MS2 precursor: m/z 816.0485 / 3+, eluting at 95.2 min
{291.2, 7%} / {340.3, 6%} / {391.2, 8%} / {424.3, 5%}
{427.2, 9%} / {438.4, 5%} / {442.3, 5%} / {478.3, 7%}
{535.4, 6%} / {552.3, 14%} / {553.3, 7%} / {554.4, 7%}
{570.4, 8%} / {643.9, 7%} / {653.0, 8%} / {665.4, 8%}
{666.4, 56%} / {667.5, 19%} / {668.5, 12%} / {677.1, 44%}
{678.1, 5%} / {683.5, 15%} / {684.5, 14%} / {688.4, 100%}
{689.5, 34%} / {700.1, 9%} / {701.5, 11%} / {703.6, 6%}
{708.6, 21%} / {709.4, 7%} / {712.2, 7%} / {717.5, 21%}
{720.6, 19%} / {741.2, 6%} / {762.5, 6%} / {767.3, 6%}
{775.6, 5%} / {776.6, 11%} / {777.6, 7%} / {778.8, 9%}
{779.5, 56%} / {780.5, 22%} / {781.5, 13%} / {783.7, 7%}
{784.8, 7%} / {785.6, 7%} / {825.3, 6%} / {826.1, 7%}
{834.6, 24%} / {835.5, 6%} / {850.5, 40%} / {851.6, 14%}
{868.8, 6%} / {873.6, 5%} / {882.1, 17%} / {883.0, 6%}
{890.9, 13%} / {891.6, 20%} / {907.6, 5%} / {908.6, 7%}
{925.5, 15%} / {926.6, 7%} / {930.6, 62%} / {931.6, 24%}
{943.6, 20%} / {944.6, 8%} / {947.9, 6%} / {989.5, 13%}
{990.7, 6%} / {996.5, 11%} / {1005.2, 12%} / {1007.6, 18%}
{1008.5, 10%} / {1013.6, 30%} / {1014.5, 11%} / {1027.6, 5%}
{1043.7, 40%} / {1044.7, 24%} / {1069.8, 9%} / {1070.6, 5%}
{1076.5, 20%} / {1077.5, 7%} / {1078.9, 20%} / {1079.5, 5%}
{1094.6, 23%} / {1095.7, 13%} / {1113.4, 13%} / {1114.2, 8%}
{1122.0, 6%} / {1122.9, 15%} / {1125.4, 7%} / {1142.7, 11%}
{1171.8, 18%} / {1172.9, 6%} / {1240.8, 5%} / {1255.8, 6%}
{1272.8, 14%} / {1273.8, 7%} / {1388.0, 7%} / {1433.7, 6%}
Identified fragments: y3 (291.2) | y4 (438.4) | y5 (552.3) | y6 (666.4) | y7 (779.5) | y8 (850.5) | y9 (1013.6) | y10 (1142.7) | y11 (1255.8) | y12(2+) (677.1) | y13(2+) (720.6) | y18(2+) (1027.6) | b8 (1007.6) | b9 (1094.6) | b11(2+) (653.0) | b12 (1433.7) | b12(2+) (717.5) | b14(2+) (834.6) | b15(2+) (890.9) | b16(2+) (947.9) | b17(2+) (1005.2) | b18(2+) (1078.9) | b19(2+) (1122.0) | y5-NH3 (535.4) | y7-NH3 (762.5) | b8-H2O (989.5) | b9-H2O (1076.5) | b11-H2O(2+) (643.9) | b12-H2O(2+) (708.6) | b15-H2O(2+) (882.1) | b18-H2O(2+) (1069.8) | y5 iso1 (553.3) | y6 iso1 (667.5) | y7 iso1 (780.5) | y8 iso1 (851.6) | b8-H2O iso1 (990.7) | b8 iso1 (1008.5) | y9 iso1 (1014.5) | b9 iso1 (1095.7)
Best hit: NDYYHQSVSPLEYALNNFSGK
Reliability: high
Modifications: none; Chemical formula: C110H156N28O36; Monoisotopic mass: 2445.1237 Da; Error: -0.0 ppm; Cleavages seen: 13 of 20; Protein's organism: Mesomycoplasma hyopneumoniae

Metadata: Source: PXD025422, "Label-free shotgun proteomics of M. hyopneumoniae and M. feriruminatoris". The study covers Mesomycoplasma hyopneumoniae 232 and Mycoplasma feriruminatoris. Sample details: strain: 232; material: cells; medium: Hayflick medium without glucose with 0.5% sodium pyruvate; time: 48 h growth. The digest was prepared with trypsin. Spectra were acquired by CID fragmentation; the instrument was LTQ Orbitrap Velos. MS2 resolution: low (0.5 m/z tolerance).